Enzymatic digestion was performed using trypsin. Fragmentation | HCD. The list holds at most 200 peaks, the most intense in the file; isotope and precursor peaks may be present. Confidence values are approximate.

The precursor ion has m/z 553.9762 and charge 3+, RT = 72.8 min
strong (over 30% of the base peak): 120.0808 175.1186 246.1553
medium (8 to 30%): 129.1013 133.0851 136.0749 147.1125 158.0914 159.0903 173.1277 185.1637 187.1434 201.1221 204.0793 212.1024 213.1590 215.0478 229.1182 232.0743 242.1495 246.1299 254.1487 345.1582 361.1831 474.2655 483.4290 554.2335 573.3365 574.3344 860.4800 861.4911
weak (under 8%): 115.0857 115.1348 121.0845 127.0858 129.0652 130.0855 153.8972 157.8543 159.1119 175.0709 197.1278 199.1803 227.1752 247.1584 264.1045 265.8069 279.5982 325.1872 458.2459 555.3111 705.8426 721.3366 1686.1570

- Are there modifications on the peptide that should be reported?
  Yes, it carries carbamidomethylation on C2.

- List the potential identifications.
  AC[+57.0215]LLQTLSSLVLDAR, very strong

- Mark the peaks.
  y1 = 175.1186 | y2 = 246.1553 | y3 = 361.1831 | y4 = 474.2655 | y5 = 573.3365 | y8 = 860.4800 | b2 = 232.0743 | b3 = 345.1582 | b4 = 458.2459 | y1-NH3 = 158.0914 | a2 = 204.0793 | internal LS-CO = 173.1277 | internal SS = 175.0709 | internal LV-CO = 185.1637 | internal LL-CO = 199.1803 | internal LS = 201.1221 | internal LV = 213.1590 | internal LL = 227.1752 | internal LD = 229.1182 | internal LQ = 242.1495 | y2 iso1 = 247.1584 | y5 iso1 = 574.3344 | y8 iso1 = 861.4911

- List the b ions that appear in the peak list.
  b2, b3 and b4.

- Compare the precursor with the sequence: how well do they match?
  With a calculated m/z of 553.9748, the error comes to +2.5 ppm.

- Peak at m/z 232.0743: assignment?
  What appears at m/z 232.0743 is b2, namely the first 2 residues (AC), charge 1+.

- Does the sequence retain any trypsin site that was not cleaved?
  Count: 0.